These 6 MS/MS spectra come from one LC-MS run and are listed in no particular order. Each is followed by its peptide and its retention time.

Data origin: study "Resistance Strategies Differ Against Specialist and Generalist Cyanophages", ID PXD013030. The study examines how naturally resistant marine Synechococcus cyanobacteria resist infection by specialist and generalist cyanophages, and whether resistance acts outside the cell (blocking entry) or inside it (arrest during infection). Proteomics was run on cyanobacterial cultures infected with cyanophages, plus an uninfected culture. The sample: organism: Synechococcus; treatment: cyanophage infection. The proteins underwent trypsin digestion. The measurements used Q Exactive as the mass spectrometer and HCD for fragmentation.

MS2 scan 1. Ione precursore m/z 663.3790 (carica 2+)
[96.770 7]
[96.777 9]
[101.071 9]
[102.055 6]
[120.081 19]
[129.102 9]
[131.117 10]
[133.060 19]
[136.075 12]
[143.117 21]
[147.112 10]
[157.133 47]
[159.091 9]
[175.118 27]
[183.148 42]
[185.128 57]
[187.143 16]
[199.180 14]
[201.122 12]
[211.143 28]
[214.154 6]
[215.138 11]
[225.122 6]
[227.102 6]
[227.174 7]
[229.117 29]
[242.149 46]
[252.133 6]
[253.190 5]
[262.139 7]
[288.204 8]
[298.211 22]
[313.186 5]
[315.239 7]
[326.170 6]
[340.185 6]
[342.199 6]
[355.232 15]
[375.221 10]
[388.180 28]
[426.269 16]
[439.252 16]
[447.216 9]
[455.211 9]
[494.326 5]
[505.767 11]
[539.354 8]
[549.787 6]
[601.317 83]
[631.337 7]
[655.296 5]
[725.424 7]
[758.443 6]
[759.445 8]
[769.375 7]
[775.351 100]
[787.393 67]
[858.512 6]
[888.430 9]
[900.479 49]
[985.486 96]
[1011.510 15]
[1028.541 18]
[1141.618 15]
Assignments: 147.112 = y1 | 262.139 = y2 | 375.221 = y3 | 601.317 = y5 | 787.393 = y6 | 900.479 = y7 | 1028.541 = y8 | 1141.618 = y9 | 185.128 = b2 | 298.211 = b3 | 426.269 = b4 | 539.354 = b5 | 725.424 = b6 | 129.102 = y1-H2O | 1011.510 = y8-NH3 | 505.767 = y8-H2O++ | 157.133 = a2 | 340.185 = internal-PEL | 355.232 = internal-LLQ | 455.211 = internal-PELD | 101.071 = immonium Q | 102.055 = immonium E | 159.091 = immonium W
Assignment: ALLQLWPELDK
Estimated confidence: confident, 99%
Could also be: nothing close
tR = 220.0 min

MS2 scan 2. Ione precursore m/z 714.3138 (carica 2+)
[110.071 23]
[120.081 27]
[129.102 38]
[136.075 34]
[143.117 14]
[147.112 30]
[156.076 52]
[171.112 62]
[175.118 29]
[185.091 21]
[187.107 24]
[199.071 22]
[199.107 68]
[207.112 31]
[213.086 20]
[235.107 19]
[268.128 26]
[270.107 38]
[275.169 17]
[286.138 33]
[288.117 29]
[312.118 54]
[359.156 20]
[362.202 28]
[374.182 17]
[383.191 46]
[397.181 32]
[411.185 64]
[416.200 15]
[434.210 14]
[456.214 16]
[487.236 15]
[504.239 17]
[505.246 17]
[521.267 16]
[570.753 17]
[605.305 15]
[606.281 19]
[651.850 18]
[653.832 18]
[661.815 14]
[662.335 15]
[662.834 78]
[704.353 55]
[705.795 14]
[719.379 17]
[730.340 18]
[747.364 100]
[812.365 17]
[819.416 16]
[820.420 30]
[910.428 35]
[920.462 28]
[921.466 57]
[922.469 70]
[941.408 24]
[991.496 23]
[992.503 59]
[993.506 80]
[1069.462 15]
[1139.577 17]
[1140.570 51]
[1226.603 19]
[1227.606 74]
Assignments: 156.076 = y1 | 374.182 = y3 | 812.365 = y7 | 941.408 = y8 | 1069.462 = y9 | 570.753 = y10++ | 606.281 = y11++ | 288.117 = b3 | 359.156 = b4 | 199.071 = b2-H2O | 270.107 = b3-H2O | 705.795 = precursor-NH3++ | 110.071 = immonium H | 120.081 = immonium F
Assignment: DTAAQETEHAFAH
Estimated confidence: confident, 99%
Could also be: nothing close
tR = 107.5 min

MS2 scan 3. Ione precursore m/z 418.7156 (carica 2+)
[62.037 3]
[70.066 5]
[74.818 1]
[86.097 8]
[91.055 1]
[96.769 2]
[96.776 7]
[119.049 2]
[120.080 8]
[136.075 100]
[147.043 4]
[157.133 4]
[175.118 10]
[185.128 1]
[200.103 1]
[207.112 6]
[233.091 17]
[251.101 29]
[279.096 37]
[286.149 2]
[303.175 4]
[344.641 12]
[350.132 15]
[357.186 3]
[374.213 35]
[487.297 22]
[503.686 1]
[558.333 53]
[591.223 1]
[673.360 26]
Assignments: 175.118 = y1 | 303.175 = y2 | 374.213 = y3 | 487.297 = y4 | 558.333 = y5 | 673.360 = y6 | 279.096 = b2 | 350.132 = b3 | 286.149 = y2-NH3 | 357.186 = y3-NH3 | 251.101 = a2 | 157.133 = internal-AI-CO | 185.128 = internal-AI | 200.103 = internal-AQ | 86.097 = immonium L/I | 136.075 = immonium Y
Assignment: YDAIAQR
Estimated confidence: confident, 99%
Could also be: nothing close
tR = 67.6 min

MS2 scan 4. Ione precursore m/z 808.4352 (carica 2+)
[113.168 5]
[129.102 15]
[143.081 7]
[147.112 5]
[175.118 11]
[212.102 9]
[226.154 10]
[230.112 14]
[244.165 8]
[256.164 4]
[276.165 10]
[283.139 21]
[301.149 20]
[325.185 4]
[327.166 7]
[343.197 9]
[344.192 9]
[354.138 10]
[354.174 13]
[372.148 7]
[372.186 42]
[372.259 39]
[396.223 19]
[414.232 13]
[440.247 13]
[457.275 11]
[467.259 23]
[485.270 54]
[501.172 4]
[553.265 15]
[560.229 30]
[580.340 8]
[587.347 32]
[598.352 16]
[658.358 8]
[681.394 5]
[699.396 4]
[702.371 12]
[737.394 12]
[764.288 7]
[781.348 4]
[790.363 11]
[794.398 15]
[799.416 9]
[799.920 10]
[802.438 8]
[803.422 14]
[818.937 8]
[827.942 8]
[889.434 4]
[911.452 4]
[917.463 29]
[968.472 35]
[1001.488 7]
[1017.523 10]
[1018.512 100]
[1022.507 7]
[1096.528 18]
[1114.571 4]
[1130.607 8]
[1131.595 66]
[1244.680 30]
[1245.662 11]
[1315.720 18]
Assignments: 147.112 = y1 | 372.259 = y3 | 587.347 = y5 | 702.371 = y6 | 803.422 = y7 | 917.463 = y8 | 1018.512 = y9 | 1131.595 = y10 | 1244.680 = y11 | 1315.720 = y12 | 658.358 = y12++ | 737.394 = y14++ | 143.081 = b2 | 230.112 = b3 | 301.149 = b4 | 372.186 = b5 | 485.270 = b6 | 598.352 = b7 | 699.396 = b8 | 129.102 = y1-H2O | 1001.488 = y9-NH3 | 1114.571 = y10-NH3 | 212.102 = b3-H2O | 283.139 = b4-H2O | 354.174 = b5-H2O | 467.259 = b6-H2O | 580.340 = b7-H2O | 681.394 = b8-H2O | 344.192 = a5 | 457.275 = a6 | 799.920 = precursor-NH3++ | 226.154 = internal-PK | 256.164 = internal-AAL | 343.197 = internal-SAAL
Assignment: AASAALITNTN(deam)SQPKK
Estimated confidence: confident, 98%
Could also be: nothing close
tR = 79.1 min

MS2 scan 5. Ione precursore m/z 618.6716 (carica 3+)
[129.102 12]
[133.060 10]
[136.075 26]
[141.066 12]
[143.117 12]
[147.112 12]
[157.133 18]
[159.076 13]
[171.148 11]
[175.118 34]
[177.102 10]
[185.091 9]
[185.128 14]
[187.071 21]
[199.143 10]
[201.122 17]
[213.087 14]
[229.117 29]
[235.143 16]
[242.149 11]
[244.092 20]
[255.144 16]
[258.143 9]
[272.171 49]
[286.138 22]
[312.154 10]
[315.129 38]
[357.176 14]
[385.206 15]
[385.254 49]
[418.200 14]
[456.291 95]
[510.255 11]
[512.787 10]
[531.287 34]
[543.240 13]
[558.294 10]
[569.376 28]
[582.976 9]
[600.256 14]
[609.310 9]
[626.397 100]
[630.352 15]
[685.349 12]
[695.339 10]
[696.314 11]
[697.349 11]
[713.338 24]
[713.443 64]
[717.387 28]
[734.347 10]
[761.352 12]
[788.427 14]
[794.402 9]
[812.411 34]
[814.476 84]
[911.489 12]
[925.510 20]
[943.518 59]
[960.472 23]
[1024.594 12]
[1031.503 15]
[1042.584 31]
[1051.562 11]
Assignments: 175.118 = y1 | 272.171 = y2 | 385.254 = y3 | 456.291 = y4 | 569.376 = y5 | 626.397 = y6 | 814.476 = y8 | 943.518 = y9 | 1042.584 = y10 | 187.071 = b2 | 315.129 = b3 | 543.240 = b5 | 600.256 = b6 | 713.338 = b7 | 812.411 = b8 | 255.144 = y2-NH3 | 925.510 = y9-H2O | 512.787 = y10-H2O++ | 695.339 = b7-H2O | 696.314 = b7-NH3 | 794.402 = b8-H2O | 159.076 = a2 | 685.349 = a7 | 157.133 = internal-LA-CO | 171.148 = internal-VV-CO | 185.128 = internal-LA | 199.143 = internal-VV | 201.122 = internal-LD-CO | 229.117 = internal-LD | 242.149 = internal-QL | 244.092 = internal-DQ | 258.143 = internal-SGL | 286.138 = internal-LDG | 357.176 = internal-DQL | 385.206 = internal-DGIV
Assignment: ADQLDGIVVETSGLALPR
Estimated confidence: confident, 99%
Could also be: nothing close
tR = 208.5 min

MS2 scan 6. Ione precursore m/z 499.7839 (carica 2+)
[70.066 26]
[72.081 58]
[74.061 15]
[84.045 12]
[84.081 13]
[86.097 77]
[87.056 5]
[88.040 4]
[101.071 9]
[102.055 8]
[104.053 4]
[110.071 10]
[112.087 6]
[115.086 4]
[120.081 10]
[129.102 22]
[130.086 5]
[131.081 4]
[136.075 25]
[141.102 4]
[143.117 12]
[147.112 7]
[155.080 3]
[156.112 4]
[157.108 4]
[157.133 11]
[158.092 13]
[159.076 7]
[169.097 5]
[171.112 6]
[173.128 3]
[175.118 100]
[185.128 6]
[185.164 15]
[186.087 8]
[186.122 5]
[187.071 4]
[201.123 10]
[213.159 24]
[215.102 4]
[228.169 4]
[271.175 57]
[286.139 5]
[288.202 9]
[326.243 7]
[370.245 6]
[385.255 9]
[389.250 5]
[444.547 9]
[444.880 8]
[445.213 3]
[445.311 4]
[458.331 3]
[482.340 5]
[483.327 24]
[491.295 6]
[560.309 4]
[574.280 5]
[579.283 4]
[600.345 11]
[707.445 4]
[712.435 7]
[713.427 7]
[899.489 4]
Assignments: 175.118 = y1 | 288.202 = y2 | 385.255 = y3 | 600.345 = y6 | 713.427 = y7 | 899.489 = y9 | 215.102 = b2 | 286.139 = b3 | 157.108 = y1-H2O | 158.092 = y1-NH3 | 271.175 = y2-NH3 | 131.081 = internal-SA-CO | 155.080 = internal-GP | 157.133 = internal-AI-CO | 159.076 = internal-SA | 173.128 = internal-IS-CO | 185.128 = internal-AI | 187.071 = internal-N(deam)A | 201.123 = internal-IS | 70.066 = immonium P | 72.081 = immonium V | 86.097 = immonium L/I | 112.087 = immonium R-NH3
Assignment: VN(deam)AISAGPIR
Estimated confidence: confident, 99%
Could also be: nothing close
tR = 104.8 min